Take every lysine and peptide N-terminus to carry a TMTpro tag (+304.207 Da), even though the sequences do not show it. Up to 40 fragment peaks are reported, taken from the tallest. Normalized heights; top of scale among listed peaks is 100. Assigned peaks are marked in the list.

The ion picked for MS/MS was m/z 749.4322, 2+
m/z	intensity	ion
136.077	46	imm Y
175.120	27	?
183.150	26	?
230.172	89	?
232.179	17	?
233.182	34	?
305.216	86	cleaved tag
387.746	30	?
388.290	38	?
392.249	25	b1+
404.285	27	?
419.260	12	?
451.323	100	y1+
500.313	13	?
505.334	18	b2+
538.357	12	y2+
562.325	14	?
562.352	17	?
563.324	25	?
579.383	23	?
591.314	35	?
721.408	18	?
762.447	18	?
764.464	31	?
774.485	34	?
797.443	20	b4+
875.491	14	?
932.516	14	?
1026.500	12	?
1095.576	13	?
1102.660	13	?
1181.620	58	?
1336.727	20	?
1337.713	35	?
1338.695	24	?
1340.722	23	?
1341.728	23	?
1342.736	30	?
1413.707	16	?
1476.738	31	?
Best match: SLYEYSK (99%)
Mods: only the fixed ones
Molecular formula: C57[13C]14H110N10[15N]4O20
Mass error: +8.4 ppm
Intensity explained: 26%
Protein: Diacylglycerol lipase-beta (Daglb, Q91WC9)
Position in protein: 478-484
Protein's organism: Mus musculus
Order not shown by the fragments: Y3-E4

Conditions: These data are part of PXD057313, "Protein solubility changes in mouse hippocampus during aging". The sample was sourced from Mus musculus. Experimental condition: run type: fraction series; material: hippocampus; fraction: 1. The sample was digested using trypsin. Setup: Orbitrap Exploris 480, HCD.